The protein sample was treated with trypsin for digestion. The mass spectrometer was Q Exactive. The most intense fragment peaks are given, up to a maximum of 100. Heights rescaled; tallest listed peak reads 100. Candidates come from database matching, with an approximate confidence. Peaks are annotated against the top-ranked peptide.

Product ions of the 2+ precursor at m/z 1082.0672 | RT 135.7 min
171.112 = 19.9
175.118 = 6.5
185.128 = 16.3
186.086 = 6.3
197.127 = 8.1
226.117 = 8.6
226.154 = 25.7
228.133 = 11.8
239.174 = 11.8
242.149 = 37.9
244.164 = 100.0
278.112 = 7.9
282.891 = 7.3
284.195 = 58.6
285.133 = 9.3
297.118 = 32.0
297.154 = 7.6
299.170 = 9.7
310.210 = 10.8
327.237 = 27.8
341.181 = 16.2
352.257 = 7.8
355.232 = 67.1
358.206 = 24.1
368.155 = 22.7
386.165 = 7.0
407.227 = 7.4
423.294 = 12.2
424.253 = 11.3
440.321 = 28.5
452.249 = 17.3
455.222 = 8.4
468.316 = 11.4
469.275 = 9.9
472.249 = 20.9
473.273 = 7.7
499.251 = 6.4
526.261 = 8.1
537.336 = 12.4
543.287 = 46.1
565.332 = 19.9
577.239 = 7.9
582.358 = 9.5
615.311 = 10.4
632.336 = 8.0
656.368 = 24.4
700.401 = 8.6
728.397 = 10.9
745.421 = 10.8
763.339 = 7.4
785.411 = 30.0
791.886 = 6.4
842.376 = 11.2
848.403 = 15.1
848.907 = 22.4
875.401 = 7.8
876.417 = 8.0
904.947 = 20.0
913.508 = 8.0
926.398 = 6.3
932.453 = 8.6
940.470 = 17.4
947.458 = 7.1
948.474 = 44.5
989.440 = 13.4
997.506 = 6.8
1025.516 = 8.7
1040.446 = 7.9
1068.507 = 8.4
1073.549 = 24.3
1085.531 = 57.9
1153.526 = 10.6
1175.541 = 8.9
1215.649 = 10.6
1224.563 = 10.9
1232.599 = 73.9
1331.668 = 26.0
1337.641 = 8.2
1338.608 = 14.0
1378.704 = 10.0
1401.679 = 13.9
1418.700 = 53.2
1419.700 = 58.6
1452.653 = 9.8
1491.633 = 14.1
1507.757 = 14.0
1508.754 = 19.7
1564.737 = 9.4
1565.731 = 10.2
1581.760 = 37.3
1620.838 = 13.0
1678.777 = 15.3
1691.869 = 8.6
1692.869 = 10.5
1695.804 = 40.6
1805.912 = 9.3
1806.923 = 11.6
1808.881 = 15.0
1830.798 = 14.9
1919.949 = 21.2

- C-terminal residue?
  It is lysine (K).

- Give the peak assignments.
  y2 244.16, y3 358.21, y4 472.25, y5 543.29, y6 656.37, y7 785.41, y8 948.47, y9 1085.53, y10 1232.60, y11 1331.67, y12 1418.70, y13 1581.76, y14 1695.80, y14^2 848.40, y15 1808.88, y15^2 904.95, y16^2 940.47, y18^2 1025.52, b2 171.11, b3 284.20, b4 355.23, b5 468.32, b6 582.36, b7 745.42, b11 1215.65, b12 1378.70, b13 1507.76, b14 1620.84, b15 1691.87, b16 1805.91, b17 1919.95, y2-H2O 226.15, y3-NH3 341.18, y4-NH3 455.22, y5-NH3 526.26, y9-NH3 1068.51, y12-NH3 1401.68, y13-NH3 1564.74, y14-NH3 1678.78, b6-NH3 565.33, b7-NH3 728.40, b9-H2O 913.51, a4 327.24, a5 440.32, prec-NH3^2 1073.55, internal LA 185.13, internal AN 186.09, internal LN 228.13, internal GLA 242.15, internal NY 278.11, internal FH 285.13, internal ALN 299.17, internal FHYE 577.24, y14^2 iso1 848.91, y12 iso1 1419.70, b13 iso1 1508.75, y13-NH3 iso1 1565.73, b15 iso1 1692.87, b16 iso1 1806.92

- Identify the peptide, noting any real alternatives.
  - LGLALNYSVFHYEIANNPK (confidence 0.99)

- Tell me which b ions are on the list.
  b2, b3, b4, b5, b6, b7, b11, b12, b13, b14, b15, b16 and b17.

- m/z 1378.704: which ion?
  m/z 1378.704 is identified as b12, representing the first 12 residues (LGLALNYSVFHY), charge 1+.

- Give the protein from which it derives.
  14-3-3 domain-containing protein (ywhaz, A0A671TNW1), residues 169 to 187.

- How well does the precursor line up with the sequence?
  The theoretical m/z is 1082.0653, which gives an error of +1.8 ppm.